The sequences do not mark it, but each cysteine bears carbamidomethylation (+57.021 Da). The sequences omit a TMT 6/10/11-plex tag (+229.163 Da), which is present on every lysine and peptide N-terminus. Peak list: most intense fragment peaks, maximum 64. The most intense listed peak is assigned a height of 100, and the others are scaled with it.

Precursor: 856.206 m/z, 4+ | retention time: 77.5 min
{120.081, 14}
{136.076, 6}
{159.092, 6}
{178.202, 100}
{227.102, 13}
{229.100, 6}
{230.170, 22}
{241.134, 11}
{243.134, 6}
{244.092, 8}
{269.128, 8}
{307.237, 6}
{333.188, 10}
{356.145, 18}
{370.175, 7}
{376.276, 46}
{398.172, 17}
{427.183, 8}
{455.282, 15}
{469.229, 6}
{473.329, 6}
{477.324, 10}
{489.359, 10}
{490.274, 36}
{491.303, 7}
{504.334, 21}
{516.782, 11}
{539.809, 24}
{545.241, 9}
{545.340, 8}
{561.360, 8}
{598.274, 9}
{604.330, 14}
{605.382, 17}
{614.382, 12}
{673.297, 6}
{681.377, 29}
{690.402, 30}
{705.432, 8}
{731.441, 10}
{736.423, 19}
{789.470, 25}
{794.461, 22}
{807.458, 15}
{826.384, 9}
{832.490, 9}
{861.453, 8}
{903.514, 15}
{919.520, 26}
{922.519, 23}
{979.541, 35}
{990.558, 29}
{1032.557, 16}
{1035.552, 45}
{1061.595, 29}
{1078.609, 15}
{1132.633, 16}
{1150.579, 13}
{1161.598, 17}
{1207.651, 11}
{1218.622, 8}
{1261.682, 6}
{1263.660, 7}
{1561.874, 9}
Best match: GPAPELQGVEVALAPEELELDPMAMTQK (confidence 99%)
Elemental formula: C145[13C]8H251N33[15N]2O48S2 | Monoisotopic mass: 3420.7926 Da | Explained intensity: 39% | Species: Mus musculus | Residues whose order the peaks leave open: G1-A3, P4-E5, V11-A14, P15-E19, P22-M23
Peak labels:
whole tag: 230.170
PEE internal: 356.145
y1: 376.276
APEE internal: 427.183
b3: 455.282
PEEL internal: 469.229
y2: 504.334
PEELE internal: 598.274
y3: 605.382
b5: 681.377
y4: 736.423
b6: 794.461
y5: 807.458
b7: 922.519
b8: 979.541
y7: 1035.552
b9: 1078.609
y8: 1150.579
b10: 1207.651
y9: 1263.660
b14: 1561.874
Another precursor seems to contribute: AFLEVNEEGSEAAASTSVVITGR, charge 3, m/z 856.11; its peaks: y3 333.188, y5 545.340, b3 561.360, b4 690.402, y7 731.441, b5 789.470, y8 832.490, b6 903.514, y9 919.520, y10 990.558, b7 1032.557, y11 1061.595, y12 1132.633, b8 1161.598, b9 1218.622, y13 1261.682

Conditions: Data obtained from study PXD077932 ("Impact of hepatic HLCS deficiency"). Taxonomy: Mus musculus. Sample conditions: run type: fraction series; material: liver; genotype: Hlcs floxed; time: 24 h fasted; tmt mix: eGFP-injected control and iCre-injected Hlcs liver knockout; fraction: 13. Digestion protease: trypsin. Data were collected with HCD fragmentation on Orbitrap Fusion Lumos.